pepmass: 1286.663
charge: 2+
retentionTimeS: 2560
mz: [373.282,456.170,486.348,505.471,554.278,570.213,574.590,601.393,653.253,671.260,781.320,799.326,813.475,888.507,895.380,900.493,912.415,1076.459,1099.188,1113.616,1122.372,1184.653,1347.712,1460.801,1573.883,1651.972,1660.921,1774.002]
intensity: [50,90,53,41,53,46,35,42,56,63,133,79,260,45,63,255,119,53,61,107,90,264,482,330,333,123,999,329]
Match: NPEDNTQISLLYANVSPDDILLK - 99%
PTMs: none
Monoisotopic mass: 2571.3068 Da
Explained intensity: 89%
Backbone bonds with an ion: 14 of 22
Species: Arabidopsis thaliana
Assigned peaks:
| m/z | ion |
|---|---|
| 373.282 | y3 |
| 601.393 | y5 |
| 813.475 | y7 |
| 900.493 | y8 |
| 1113.616 | y10 |
| 1184.653 | y11 |
| 1347.712 | y12 |
| 1460.801 | y13 |
| 1573.883 | y14 |
| 1660.921 | y15 |
| 1774.002 | y16 |
| 456.170 | b4 |
| 570.213 | b5 |
| 671.260 | b6 |
| 799.326 | b7 |
| 912.415 | b8 |
| 653.253 | b6-H2O |
| 781.320 | b7-H2O |
| 895.380 | b8-NH3 |
| 554.278 | internal PDDIL |

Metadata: The sample derives from Arabidopsis thaliana. The sample was digested using trypsin. Acquisition was done on Q Exactive.